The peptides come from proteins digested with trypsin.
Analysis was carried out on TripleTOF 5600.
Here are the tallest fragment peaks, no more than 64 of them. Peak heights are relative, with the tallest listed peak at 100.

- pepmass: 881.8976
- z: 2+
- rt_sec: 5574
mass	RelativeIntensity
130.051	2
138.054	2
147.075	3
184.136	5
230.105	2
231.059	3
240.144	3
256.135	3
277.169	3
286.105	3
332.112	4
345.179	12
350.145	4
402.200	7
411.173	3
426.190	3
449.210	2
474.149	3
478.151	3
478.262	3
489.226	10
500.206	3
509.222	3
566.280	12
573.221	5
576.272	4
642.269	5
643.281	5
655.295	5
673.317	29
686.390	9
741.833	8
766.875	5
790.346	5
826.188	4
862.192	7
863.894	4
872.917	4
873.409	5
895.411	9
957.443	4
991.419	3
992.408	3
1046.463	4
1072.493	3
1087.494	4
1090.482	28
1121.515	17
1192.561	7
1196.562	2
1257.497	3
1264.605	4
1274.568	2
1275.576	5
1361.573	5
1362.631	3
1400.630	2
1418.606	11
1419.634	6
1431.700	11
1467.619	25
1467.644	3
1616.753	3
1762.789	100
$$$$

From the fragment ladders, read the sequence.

The precursor ion at m/z 881.8976 carries charge 2+, so its neutral mass is 1761.781 Da.

y ions, from the C-terminus, starting at water plus a proton (19.018):
y1 147.075: +128.057 = Q
y3 345.179: +198.104 = possibly P + T (order not shown)
y4 402.200: +57.021 = G
y5 489.226: +87.026 = S
y6 576.272: +87.046 = S
y7 673.317: +97.045 = P
y(n) 1121.515: +448.198 = a stretch of undetermined residues
y(n) 1192.561: +71.046 = A
y(n) 1431.700: +239.139 = a stretch of undetermined residues
Remainder from the last y ion to MH+: 331.09 = a stretch of undetermined residues

b series, N-terminal end first, starting from the mass of a proton (1.007):
b2 231.059: +230.052 = a mass that would fit D + D
b3 332.112: +101.053 = T
b5 500.206: +168.094 = possibly A + P (order not shown)
b7 642.269: +142.063 = a mass that would fit A + A
b(n) 991.419: +349.150 = possibly W + Y (order not shown)
b(n) 1090.482: +99.063 = V
b(n) 1274.568: +184.086 = possibly P + S (order not shown)
b(n) 1418.606: +144.038 = possibly G + S (order not shown)
MH+ less water exceeds the last b ion by 326.17, corresponding to a stretch of undetermined residues

Given the precursor mass, the b ion at 500.206 and the y ion at 1192.561 break bonds that are 71.03 apart: A

That gives <gap 230.052>T<gap 168.094>AA<gap 349.150>VPSSG<gap 198.104>Q; these steps do not settle the rest.

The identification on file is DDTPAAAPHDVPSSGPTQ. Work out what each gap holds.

230.052: DD, 230.054 by calculation
168.094: PA, 168.090 by calculation
349.150: PHD, 349.139 by calculation
198.104: PT, 198.100 by calculation
Total: 1761.781 Da calculated, 1761.781 Da from the precursor.

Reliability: firm
Peaks accounted for: 1762.79 (precursor), 673.32 (y7), 1090.48 (b11), 1121.52 (y11), 345.18 (y3), 1431.70 (y15), 1418.61 (b15), 489.23 (y5), 1192.56 (y12), 402.20 (y4), 655.30 (y7-H2O), 766.88 (y16^2), 642.27 (b7), 1361.57 (b14), 350.15 (internal PHD), 332.11 (b3), 576.27 (y6), 147.08 (y1), 231.06 (b2), 500.21 (b5), 991.42 (b10), 1274.57 (b13), 1400.63 (b15-H2O), 130.05 (y1-NH3)